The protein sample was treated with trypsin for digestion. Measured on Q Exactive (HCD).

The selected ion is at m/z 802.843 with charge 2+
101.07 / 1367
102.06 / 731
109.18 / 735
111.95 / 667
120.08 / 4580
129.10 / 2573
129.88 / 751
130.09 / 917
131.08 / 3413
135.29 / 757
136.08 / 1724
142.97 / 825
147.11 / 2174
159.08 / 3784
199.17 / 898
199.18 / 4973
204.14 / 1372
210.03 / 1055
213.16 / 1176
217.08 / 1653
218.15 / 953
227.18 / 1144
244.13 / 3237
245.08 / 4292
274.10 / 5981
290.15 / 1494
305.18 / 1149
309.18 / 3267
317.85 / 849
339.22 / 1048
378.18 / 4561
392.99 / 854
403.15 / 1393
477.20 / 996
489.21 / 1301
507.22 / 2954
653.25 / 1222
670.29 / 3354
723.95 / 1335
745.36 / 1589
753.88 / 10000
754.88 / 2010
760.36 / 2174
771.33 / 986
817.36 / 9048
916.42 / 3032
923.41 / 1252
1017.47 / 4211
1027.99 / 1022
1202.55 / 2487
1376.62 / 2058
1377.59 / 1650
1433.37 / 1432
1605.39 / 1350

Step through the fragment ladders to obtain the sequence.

From precursor m/z 802.843 and charge 2+, the neutral mass comes to 1603.671 Da.

y series | from C-terminus | start H2O + H+ (19.018):
y1 147.11: +128.09 = K
y2 218.15: +71.04 = A
y3 378.18: +160.03 = C(+57.02)
y4 507.22: +129.04 = E
y5 670.29: +163.07 = Y
y6 817.36: +147.07 = F
y7 916.42: +99.06 = V
y8 1017.47: +101.05 = T
y10 1202.55: +185.08 = a gap that fits A + N, or G + Q (order open)
Interval from the last y ion to the full peptide (MH+): 402.13 = an unread stretch

The b series goes from the N-terminus, and its starting value is a proton (1.007):
b2 159.08: +158.07 = a gap that fits A + S, or G + T (order open)
b3 274.10: +115.02 = D
b4 403.15: +129.05 = E

What the steps support is <158.07>DE<185.08>TVFYEC[Carbamidomethyl]AK; they leave the rest open.

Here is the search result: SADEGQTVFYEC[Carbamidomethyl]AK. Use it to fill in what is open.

The gap of 158.07 is SA, calculated 158.069.
The gap of 185.08 is GQ, calculated 185.080.
Total: 1603.682 Da calculated, 1603.671 Da from the precursor.

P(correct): 90%
Assigned peaks:
147.11	y1
218.15	y2
378.18	y3
507.22	y4
670.29	y5
817.36	y6
916.42	y7
1017.47	y8
1202.55	y10
159.08	b2
274.10	b3
403.15	b4
129.10	y1-H2O
130.09	y1-NH3
489.21	y4-H2O
653.25	y5-NH3
131.08	a2
217.08	int. DE-CO
245.08	int. DE
101.07	Imm-Q
102.06	Imm-E
120.08	Imm-F
136.08	Imm-Y